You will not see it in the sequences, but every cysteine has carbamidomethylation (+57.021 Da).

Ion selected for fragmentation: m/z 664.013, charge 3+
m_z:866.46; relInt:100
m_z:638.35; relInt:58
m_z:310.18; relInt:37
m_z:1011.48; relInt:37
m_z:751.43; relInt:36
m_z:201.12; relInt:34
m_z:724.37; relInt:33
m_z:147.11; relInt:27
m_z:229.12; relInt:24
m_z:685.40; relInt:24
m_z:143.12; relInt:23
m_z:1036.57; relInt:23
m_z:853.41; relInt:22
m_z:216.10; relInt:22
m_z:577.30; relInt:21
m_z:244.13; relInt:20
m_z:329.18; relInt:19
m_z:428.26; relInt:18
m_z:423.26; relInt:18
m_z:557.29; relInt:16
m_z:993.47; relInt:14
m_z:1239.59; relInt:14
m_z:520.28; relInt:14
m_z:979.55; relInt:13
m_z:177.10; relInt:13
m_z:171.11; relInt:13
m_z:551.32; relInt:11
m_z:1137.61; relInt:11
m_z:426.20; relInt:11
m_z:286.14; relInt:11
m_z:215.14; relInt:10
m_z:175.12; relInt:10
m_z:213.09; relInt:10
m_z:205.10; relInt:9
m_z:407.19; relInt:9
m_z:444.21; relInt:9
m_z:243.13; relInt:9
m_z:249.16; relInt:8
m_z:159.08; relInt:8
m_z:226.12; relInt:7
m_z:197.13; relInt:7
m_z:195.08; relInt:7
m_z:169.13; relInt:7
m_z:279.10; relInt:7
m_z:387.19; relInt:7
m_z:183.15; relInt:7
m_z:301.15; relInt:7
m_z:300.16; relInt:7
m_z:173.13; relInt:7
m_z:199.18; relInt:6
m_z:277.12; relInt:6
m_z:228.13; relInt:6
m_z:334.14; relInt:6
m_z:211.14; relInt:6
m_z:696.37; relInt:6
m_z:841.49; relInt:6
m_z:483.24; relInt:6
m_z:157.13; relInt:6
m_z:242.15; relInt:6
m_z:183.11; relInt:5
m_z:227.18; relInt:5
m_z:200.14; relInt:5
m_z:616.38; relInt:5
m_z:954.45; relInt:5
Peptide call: KDYLGFETGIDLSQLYK 99%
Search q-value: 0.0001 | Protein match: 2-isopropylmalate synthase (leuA, A3DF94) | Species: Acetivibrio thermocellus | Order not fixed by the main ion series: K1-D2
Peak annotations: y7+ (866.46); y5+ (638.35); y2+ (310.18); b9+ (1011.48); y6+ (751.43); int(LS) (201.12); b6+ (724.37); y1+ (147.11); int(ID) (229.12); int(LG-CO) (143.12); y9+ (1036.57); b7+ (853.41); int(SQ) (216.10); b5+ (577.30); b2+ (244.13); int(LSQ) (329.18); y3+ (423.26); b9-H2O+ (993.47); b11+ (1239.59); b4+ (520.28); y8+ (979.55); int(GF-CO) (177.10); int(LG) (171.11); y4+ (551.32); y10+ (1137.61); int(GID) (286.14); int(GF) (205.10); b3+ (407.19); int(DLSQ) (444.21); int(TG) (159.08); b2-H2O+ (226.12); int(DY) (279.10); int(TGID) (387.19); int(LS-CO) (173.13); int(FE) (277.12); int(GFE) (334.14); a6+ (696.37); int(QL) (242.15); int(LS-H2O) (183.11); b8+ (954.45)

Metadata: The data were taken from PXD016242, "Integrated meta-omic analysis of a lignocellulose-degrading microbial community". Sample conditions: organism: SEM1b microbial consortium (Ruminiclostridium thermocellum, Coprothermobacter proteolyticus, Methanothermobacter thermautotrophicus and others); material: cells from culture; medium: spruce cellulose medium; time: 23 h. The protein sample was treated with trypsin for digestion. Setup: Q Exactive, HCD.